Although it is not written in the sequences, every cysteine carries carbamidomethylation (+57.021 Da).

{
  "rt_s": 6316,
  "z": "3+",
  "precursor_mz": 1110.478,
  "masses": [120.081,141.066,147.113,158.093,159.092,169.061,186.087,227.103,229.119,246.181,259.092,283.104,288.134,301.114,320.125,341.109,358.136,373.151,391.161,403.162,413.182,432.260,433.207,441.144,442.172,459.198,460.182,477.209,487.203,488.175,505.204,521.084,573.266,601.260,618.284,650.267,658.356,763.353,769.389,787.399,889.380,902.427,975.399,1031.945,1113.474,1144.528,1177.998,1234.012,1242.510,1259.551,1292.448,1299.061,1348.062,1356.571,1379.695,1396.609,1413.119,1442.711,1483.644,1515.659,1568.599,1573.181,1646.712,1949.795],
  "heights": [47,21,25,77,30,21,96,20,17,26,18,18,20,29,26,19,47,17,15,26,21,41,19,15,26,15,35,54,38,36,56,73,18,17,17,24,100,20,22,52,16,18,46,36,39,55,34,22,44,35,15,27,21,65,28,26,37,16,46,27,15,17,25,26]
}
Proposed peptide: NADGFIDLEEYIGDMYSHDGNADEPEWVK [almost certain]
Modified residues: none | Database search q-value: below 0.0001 | From protein: Calumenin (Calu, O35887) | Position in protein: 203-231 | Taxon: Mus musculus | Observed mass: 3328.412 Da | Order taken from the database: N1-A2, G13-D14, G20-A22, P25-E26
Interpreted peaks:
658.36 y5
186.09 b2
158.09 a2
1356.57 y23^2
505.20 b5
1144.53 y10
477.21 a5
787.40 y6
358.14 b4
120.08 immonium F
975.40 y17^2
1483.64 y13
1242.51 y21^2
432.26 y3
1113.47 y19^2
487.20 int(DLEE)
1413.12 y24^2
1031.95 y18^2
488.18 b5-NH3
1259.55 y11
1178.00 y20^2
159.09 immonium W
301.11 b3
1299.06 y22^2
246.18 y2
1396.61 y12
320.13 int(DGF)
1949.80 y17
1646.71 y14
147.11 y1
769.39 y6-H2O
1234.01 y21-NH3^2
413.18 int(PEW)
169.06 b2-NH3
1348.06 y23-NH3^2
227.10 int(EP)
341.11 b4-NH3
433.21 int(DGFI)
283.10 b3-H2O
902.43 y7
259.09 int(EE)
601.26 b6-NH3
618.28 b6
229.12 int(ID)
889.38 y15^2
391.16 int(ADGF)

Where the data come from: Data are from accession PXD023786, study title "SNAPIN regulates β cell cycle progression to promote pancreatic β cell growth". Source species: Mus musculus. Experimental condition: strain: Min6; material: pancreatic beta cell line cells; treatment: anti-Flag pull-down; extract: Flag immunoprecipitation eluate. The protein sample was treated with trypsin for digestion. These are HCD spectra acquired on Orbitrap Fusion Lumos.